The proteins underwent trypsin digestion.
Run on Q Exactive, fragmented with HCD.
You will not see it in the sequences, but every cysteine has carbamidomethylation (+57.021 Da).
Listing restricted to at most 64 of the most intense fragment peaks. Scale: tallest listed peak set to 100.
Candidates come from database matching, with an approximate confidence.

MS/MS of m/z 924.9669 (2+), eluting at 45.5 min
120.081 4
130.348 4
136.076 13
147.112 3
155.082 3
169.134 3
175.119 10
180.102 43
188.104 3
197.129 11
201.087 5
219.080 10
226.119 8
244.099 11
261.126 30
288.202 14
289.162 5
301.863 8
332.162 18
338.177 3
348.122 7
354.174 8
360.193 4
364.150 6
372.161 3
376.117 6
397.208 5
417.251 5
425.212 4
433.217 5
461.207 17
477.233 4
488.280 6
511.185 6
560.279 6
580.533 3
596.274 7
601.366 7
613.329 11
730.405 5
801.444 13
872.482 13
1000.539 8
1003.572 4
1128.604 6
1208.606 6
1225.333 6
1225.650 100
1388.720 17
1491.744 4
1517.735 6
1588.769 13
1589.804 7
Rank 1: LM(ox)AEYPQQAAELAELR (0.99)
Molecular formula: C80H129N21O27S; Calculated monoisotopic mass: 1847.9087 Da; Precursor error: +5.7 ppm; Bonds covered: 14 of 15; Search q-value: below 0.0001
Marked peaks: y1 = 175.119 | y2 = 288.202 | y3 = 417.251 | y4 = 488.280 | y5 = 601.366 | y6 = 730.405 | y7 = 801.444 | y8 = 872.482 | y9 = 1000.539 | y10 = 1128.604 | y11 = 1225.650 | y11++ = 613.329 | y12 = 1388.720 | b2 = 261.126 | b3 = 332.162 | b4 = 461.207 | b2-CH4SO = 197.129 | b4-CH4SO = 397.208 | int(AE) = 201.087 | int(M(ox)A) = 219.080 | int(PQ) = 226.119 | int(M(ox)AE) = 348.122 | int(PQQ) = 354.174 | int(AEY) = 364.150 | int(PQQA) = 425.212 | int(M(ox)AEY) = 511.185 | imm Y = 136.076